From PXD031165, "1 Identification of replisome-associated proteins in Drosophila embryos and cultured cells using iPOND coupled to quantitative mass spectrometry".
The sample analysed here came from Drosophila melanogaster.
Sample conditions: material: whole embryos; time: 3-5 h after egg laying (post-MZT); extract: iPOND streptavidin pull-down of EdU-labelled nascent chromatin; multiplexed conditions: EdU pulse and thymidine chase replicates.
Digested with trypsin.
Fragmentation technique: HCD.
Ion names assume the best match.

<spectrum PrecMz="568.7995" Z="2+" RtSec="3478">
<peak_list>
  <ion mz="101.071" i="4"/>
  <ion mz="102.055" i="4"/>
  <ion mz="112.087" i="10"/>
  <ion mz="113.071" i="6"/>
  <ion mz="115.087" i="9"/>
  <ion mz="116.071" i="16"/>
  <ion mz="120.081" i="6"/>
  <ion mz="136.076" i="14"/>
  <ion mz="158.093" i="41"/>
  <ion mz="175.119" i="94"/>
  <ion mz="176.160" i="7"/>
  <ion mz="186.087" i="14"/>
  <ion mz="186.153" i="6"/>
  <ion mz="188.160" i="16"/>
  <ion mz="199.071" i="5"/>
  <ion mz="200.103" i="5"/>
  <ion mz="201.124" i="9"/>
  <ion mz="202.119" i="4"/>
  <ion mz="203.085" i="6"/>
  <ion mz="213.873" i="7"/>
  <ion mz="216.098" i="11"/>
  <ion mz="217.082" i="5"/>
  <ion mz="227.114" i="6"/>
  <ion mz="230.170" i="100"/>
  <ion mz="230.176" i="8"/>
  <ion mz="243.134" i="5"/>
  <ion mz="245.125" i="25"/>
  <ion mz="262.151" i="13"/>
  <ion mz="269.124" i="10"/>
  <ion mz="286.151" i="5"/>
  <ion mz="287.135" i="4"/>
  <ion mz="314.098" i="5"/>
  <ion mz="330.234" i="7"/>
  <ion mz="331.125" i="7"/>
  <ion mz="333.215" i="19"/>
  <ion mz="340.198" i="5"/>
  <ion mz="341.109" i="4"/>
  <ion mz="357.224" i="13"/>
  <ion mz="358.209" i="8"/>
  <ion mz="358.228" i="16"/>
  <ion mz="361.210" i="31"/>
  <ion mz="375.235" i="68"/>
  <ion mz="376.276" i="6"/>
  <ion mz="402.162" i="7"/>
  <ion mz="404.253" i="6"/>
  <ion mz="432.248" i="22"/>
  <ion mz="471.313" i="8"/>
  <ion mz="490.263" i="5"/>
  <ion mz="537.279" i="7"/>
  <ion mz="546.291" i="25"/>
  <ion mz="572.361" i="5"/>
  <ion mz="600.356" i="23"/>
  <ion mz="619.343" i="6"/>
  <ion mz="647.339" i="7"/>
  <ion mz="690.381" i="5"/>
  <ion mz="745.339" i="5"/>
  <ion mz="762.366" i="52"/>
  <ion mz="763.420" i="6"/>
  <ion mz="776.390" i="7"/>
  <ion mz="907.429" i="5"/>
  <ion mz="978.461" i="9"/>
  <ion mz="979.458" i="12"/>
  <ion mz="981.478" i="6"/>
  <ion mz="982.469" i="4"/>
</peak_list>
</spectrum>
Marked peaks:
  175.119 y1
  262.151 y2
  375.235 y3
  490.263 y4
  776.390 y7
  361.210 b1
  432.248 b2
  546.291 b3
  647.339 b4
  762.366 b5
  158.093 y1-NH3
  245.125 y2-NH3
  357.224 y3-H2O
  358.209 y3-NH3
  745.339 b5-NH3
  333.215 a1
  404.253 a2
  619.343 a4
  186.087 internal AN
  199.071 internal TD-H2O
  201.124 internal LS
  216.098 internal NT
  217.082 internal TD
  269.124 internal ANT-H2O
  287.135 internal ANT
  331.125 internal NTD
  402.162 internal ANTD
  112.087 immonium R-NH3
  230.170 whole tag
Matches:
1) [+229.1629]-MANTDLSR, 99%
PTMs: a TMT 6/10/11-plex tag on the N-terminus | Molecular formula: C43[13C]4H82N13[15N]O16S | Theoretical neutral mass: 1135.5858 Da | Intensity explained: 70% | Bond coverage: 7 of 7 | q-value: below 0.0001 | Measured neutral mass: 1135.584 Da